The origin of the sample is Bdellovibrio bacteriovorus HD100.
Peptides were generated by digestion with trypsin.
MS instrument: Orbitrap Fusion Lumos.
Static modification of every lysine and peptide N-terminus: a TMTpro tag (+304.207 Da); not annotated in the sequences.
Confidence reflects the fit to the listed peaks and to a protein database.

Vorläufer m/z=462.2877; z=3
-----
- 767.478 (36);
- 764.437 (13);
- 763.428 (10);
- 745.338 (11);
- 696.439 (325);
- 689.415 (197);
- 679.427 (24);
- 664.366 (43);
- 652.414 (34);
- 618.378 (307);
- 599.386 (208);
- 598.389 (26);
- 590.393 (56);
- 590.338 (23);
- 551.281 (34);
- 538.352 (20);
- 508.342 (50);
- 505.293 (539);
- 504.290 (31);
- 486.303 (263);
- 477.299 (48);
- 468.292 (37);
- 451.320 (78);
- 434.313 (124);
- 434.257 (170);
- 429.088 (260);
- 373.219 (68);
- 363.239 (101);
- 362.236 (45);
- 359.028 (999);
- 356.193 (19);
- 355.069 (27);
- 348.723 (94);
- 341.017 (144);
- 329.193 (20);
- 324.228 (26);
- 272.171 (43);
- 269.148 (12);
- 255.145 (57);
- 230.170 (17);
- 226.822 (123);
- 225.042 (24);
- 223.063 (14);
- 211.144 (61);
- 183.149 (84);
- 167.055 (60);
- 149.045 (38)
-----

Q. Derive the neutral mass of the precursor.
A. The m/z less the proton mass (1.00728), all multiplied by 3, is 1383.841 Da.

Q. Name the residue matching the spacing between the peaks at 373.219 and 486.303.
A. Subtraction gives 113.084, which matches the residue mass of leucine or isoleucine (L/I) (113.084).

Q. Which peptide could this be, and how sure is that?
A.
1) EAIAPLLTPR (almost certain, 99%)

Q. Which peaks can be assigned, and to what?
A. y2 = 272.17; y3 = 373.22; y4 = 486.30; y5 = 599.39; y6 = 696.44; y6++ = 348.72; y7 = 767.48; b1 = 434.26; b2 = 505.29; b3 = 618.38; b4 = 689.42; y2-NH3 = 255.15; y3-NH3 = 356.19; y4-H2O = 468.29; a2 = 477.30; int PL-CO = 183.15; int PL = 211.14; int PLL = 324.23